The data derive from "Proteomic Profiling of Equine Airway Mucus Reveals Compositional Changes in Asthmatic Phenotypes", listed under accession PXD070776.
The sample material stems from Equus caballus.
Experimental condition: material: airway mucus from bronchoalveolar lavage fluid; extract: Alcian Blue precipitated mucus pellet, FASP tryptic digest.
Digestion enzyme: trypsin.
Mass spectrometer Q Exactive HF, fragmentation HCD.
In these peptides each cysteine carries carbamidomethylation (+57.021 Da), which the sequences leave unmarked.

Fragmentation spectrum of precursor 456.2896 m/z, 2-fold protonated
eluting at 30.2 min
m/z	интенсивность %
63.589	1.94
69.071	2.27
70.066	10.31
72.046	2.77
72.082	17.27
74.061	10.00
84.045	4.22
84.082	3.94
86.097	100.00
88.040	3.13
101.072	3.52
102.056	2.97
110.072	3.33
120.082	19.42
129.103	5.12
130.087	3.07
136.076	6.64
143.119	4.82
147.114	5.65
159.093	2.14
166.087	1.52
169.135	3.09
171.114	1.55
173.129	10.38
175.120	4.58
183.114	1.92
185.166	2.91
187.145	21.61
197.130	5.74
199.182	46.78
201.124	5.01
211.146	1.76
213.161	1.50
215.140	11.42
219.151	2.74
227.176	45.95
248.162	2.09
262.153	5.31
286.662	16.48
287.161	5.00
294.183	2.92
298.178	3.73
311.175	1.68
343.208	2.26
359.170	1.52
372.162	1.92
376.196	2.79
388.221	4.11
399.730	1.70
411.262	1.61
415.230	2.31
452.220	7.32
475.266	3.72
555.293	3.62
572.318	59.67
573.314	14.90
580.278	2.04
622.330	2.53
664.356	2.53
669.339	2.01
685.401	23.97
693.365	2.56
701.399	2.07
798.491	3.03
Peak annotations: 70.066 -> immonium P; 72.082 -> immonium V; 86.097 -> immonium L/I; 169.135 -> int. PV-CO; 175.120 -> y1; 197.130 -> int. PV; 199.182 -> a2; 211.146 -> int. IP; 227.176 -> b2; 262.153 -> y2; 286.662 -> y5++; 311.175 -> int. PVN; 343.208 -> y6++; 359.170 -> y3-NH3; 376.196 -> y3; 475.266 -> y4; 555.293 -> y5-NH3; 572.318 -> y5; 685.401 -> y6; 798.491 -> y7
Leading candidate: IIIPVNSR
Match probability: 99%
Calculated mass: 910.5600 Da
Share of listed intensity explained: 63%
Bond coverage: 7 of 7
Measured neutral mass: 910.565 Da
Order taken from the database: none